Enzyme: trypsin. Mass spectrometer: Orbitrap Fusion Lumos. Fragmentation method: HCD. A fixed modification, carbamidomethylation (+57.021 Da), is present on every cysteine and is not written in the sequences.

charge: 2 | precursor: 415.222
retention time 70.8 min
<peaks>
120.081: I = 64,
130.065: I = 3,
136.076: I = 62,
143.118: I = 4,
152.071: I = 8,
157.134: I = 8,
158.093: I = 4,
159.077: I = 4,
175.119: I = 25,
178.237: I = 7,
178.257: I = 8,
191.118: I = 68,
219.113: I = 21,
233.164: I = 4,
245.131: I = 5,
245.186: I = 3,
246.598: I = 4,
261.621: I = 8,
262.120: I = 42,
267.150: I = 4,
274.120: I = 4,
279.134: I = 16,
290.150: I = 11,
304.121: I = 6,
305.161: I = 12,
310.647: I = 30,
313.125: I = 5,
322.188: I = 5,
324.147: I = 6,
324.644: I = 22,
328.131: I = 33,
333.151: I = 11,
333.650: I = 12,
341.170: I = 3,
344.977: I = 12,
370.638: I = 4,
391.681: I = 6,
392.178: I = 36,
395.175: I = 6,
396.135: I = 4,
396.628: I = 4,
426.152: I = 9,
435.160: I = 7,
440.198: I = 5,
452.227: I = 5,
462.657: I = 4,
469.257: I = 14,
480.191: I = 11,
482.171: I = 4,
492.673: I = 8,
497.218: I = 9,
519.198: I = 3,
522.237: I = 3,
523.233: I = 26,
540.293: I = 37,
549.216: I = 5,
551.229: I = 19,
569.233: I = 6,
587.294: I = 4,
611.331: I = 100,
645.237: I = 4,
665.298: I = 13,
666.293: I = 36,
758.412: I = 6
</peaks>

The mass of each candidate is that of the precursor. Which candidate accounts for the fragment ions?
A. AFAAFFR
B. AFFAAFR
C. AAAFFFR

Best fit: A

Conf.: 99%
Peak identities: immonium F at 120.081, y1-17 at 158.093, y1 at 175.119, a2 at 191.118, b2 at 219.113, b3 at 290.150, y2-17 at 305.161, y2 at 322.188, y3-17 at 452.227, y3 at 469.257, y4 at 540.293, y5 at 611.331